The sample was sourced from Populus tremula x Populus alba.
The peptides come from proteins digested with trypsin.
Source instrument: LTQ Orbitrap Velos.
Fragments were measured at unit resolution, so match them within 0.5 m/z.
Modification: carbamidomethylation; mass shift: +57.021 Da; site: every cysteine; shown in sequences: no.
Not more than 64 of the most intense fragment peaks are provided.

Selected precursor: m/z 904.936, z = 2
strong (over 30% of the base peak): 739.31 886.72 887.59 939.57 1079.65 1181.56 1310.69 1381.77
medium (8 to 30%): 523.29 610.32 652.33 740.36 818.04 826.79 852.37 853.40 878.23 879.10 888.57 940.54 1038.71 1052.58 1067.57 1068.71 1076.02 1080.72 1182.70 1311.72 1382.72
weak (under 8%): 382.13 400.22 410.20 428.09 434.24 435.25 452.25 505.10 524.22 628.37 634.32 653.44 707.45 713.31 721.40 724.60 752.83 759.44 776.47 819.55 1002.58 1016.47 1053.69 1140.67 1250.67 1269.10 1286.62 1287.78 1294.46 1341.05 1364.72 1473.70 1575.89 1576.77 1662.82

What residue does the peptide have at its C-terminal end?
Lysine, symbol K.

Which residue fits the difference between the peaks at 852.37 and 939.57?
The separation is 87.20, consistent with serine (S) at residue mass 87.03.

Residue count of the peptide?
Number of residues: 17.

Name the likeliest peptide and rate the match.
VGTGLAENQSLSEAW(+31.99)SK
Assignment confidence: strong, 90%

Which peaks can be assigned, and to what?
739.31 -> y_6; 1181.56 -> y_10; 939.57 -> y_8; 1310.69 -> y_11; 1381.77 -> y_12; 1182.70 -> y_10 isotope; 852.37 -> y_7; 740.36 -> y_6 isotope; 1382.72 -> y_12 isotope; 523.29 -> y_4; 1052.58 -> b_11-H2O; 1311.72 -> y_11 isotope; 818.04 -> y_15-H2O(2+); 610.32 -> b_7-H2O; 652.33 -> y_5; 1067.57 -> y_9; 826.79 -> y_15(2+); 776.47 -> y_14(2+); 724.60 -> b_8-H2O; 628.37 -> b_7; 721.40 -> y_6-H2O; 1662.82 -> b_16; 410.20 -> b_5-H2O; 1140.67 -> b_12-NH3; 452.25 -> y_3; 400.22 -> a_5; 634.32 -> y_5-H2O; 1575.89 -> b_15; 1364.72 -> y_12-NH3; 434.24 -> y_3-H2O; 524.22 -> y_4 isotope; 653.44 -> y_5 isotope; 1286.62 -> b_13

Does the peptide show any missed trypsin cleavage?
Count: 0.